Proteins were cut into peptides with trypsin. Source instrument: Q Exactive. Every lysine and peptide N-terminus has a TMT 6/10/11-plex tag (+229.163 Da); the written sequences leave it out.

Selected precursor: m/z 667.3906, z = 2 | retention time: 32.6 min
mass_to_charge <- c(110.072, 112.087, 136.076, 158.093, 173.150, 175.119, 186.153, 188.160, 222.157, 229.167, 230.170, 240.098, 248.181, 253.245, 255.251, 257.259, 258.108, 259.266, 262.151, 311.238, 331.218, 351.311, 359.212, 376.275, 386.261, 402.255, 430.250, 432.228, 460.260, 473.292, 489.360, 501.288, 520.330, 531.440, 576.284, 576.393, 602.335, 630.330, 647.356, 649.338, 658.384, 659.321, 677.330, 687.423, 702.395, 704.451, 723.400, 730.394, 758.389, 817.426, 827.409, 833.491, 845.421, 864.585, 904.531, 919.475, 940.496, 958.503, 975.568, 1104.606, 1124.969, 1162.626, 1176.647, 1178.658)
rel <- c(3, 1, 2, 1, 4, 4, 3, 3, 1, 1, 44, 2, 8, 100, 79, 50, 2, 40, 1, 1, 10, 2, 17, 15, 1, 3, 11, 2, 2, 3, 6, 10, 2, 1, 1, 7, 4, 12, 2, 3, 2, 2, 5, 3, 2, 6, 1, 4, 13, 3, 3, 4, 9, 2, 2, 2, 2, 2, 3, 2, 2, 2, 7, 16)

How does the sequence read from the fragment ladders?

The precursor ion (m/z 667.3906, charge 2+) has a neutral mass of 1332.767 Da.

y series, reading in from the C-terminus, initial value water plus a proton (19.018):
y1 376.275: +357.257 = K(+229.16)
y2 489.360: +113.085 = L/I
y3 576.393: +87.033 = S
y4 704.451: +128.058 = Q
y5 833.491: +129.040 = E
y6 904.531: +71.040 = A
y7 975.568: +71.037 = A
How far from the last y ion to MH+? 358.21 = E with the terminal +229.16

b series, reading in from the N-terminus, initial value a proton (1.007):
b1 359.212: +358.205 = E with the terminal +229.16
b2 430.250: +71.038 = A
b3 501.288: +71.038 = A
b4 630.330: +129.042 = E
b5 758.389: +128.059 = Q
b6 845.421: +87.032 = S
b7 958.503: +113.082 = L/I
MH+ less water exceeds the last b ion by 357.26, corresponding to K(+229.16)

The peptide in the match is EAAEQSLK, at 1332.765 Da by calculation. The ladders do not distinguish L from I.

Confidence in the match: confident
Identified fragments: 376.28: y1; 489.36: y2; 576.39: y3; 704.45: y4; 833.49: y5; 904.53: y6; 975.57: y7; 359.21: b1; 430.25: b2; 501.29: b3; 630.33: b4; 758.39: b5; 845.42: b6; 958.50: b7; 687.42: y4-NH3; 827.41: b6-H2O; 940.50: b7-H2O; 331.22: a1; 402.26: a2; 473.29: a3; 602.34: a4; 730.39: a5; 817.43: a6; 658.38: precursor-H2O 2+; 230.17: cleaved tag